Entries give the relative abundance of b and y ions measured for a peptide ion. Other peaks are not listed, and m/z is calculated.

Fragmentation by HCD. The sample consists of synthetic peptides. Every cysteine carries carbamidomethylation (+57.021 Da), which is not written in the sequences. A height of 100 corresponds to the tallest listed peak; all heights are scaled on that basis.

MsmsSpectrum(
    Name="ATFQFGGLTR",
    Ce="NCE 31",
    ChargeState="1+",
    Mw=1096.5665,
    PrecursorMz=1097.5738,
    mass_to_charge=np.array([175.119, 276.167, 320.160, 446.272, 448.219, 503.294, 595.287, 650.362, 709.330, 822.414, 925.489]),
    i=np.array([100, 15, 7, 8, 28, 15, 16, 10, 17, 16, 14]),
    label=["y1", "y2", "b3", "y4", "b4", "y5", "b5", "y6", "b7", "b8", "y8"]
)

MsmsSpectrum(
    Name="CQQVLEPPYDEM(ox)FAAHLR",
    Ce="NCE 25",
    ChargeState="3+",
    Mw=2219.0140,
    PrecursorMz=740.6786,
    mass_to_charge=np.array([175.119, 288.203, 289.096, 417.155, 425.262, 496.299, 516.224, 553.258, 567.336, 629.308, 683.316, 714.405, 731.843, 758.350, 796.364, 852.906, 861.440, 902.440, 966.470, 990.483, 1105.510, 1365.626, 1462.678]),
    i=np.array([2, 2, 17, 15, 2, 3, 12, 1, 3, 5, 4, 3, 100, 10, 8, 15, 1, 8, 7, 1, 2, 2, 4]),
    label=["y1", "y2", "b2", "b3", "y3", "y4", "b4", "y9++", "y5", "b5", "y11++", "y6", "y12++", "b6", "y13++", "y14++", "y7", "y15++", "y16++", "y8", "y9", "y11", "y12"]
)

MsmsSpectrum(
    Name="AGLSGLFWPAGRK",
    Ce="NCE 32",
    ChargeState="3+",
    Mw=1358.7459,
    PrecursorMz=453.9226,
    mass_to_charge=np.array([129.066, 242.150, 264.666, 329.182, 357.706, 360.235, 386.203, 431.272, 487.782, 499.287, 516.293, 528.325, 559.809, 644.862, 714.405, 861.473, 1031.578, 1118.611]),
    i=np.array([5, 3, 13, 1, 4, 3, 2, 8, 1, 1, 4, 100, 10, 2, 29, 16, 1, 2]),
    label=["b2", "b3", "y5++", "b4", "y6++", "y3", "b5", "y4", "y8++", "b6", "y9++", "y5", "y10++", "y12++", "y6", "y7", "y9", "y10"]
)

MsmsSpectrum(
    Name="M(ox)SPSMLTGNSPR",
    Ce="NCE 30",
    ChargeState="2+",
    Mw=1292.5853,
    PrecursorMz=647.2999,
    mass_to_charge=np.array([175.119, 235.075, 272.172, 332.127, 359.204, 419.159, 473.247, 530.268, 573.782, 631.316, 744.400, 875.440, 962.472, 1059.525, 1146.557]),
    i=np.array([3, 39, 11, 10, 11, 5, 8, 100, 2, 83, 65, 27, 33, 80, 6]),
    label=["y1", "b2", "y2", "b3", "y3", "b4", "y4", "y5", "y11++", "y6", "y7", "y8", "y9", "y10", "y11"]
)

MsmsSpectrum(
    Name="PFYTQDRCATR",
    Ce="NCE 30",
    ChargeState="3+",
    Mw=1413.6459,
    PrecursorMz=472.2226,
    mass_to_charge=np.array([175.119, 245.128, 332.171, 453.714, 504.238, 507.234, 585.770, 637.298, 659.304]),
    i=np.array([5, 7, 12, 3, 16, 2, 84, 3, 100]),
    label=["y1", "b2", "y5++", "y7++", "y8++", "y4", "y9++", "b5", "y10++"]
)

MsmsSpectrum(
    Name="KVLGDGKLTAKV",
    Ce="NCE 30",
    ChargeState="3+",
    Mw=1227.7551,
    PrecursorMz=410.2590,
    mass_to_charge=np.array([118.086, 228.171, 246.181, 317.218, 330.226, 341.255, 358.737, 418.266, 444.761, 492.298, 501.303, 513.303, 531.350, 550.837, 556.345, 570.325, 698.420, 888.515, 1001.599]),
    i=np.array([76, 24, 59, 35, 12, 12, 82, 76, 41, 29, 100, 35, 88, 35, 29, 24, 29, 59, 18]),
    label=["y1", "b2", "y2", "y3", "y6++", "b3", "y7++", "y4", "y9++", "b10++", "y10++", "b5", "y5", "y11++", "b11++", "b6", "b7", "y9", "y10"]
)

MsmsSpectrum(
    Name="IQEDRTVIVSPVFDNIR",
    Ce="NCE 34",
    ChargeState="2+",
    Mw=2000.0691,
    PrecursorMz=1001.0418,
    mass_to_charge=np.array([175.119, 242.150, 402.246, 642.321, 664.341, 758.436, 815.949, 860.462, 947.495, 955.521, 1046.563, 1054.589, 1141.621, 1159.647, 1258.715, 1337.742, 1359.763, 1599.838]),
    i=np.array([43, 12, 92, 10, 8, 100, 43, 20, 35, 8, 30, 20, 20, 25, 20, 12, 20, 43]),
    label=["y1", "b2", "y3", "b5", "y5", "y13++", "y14++", "y7", "y8", "b8", "y9", "b9", "b10", "y10", "y11", "b12", "y12", "b14"]
)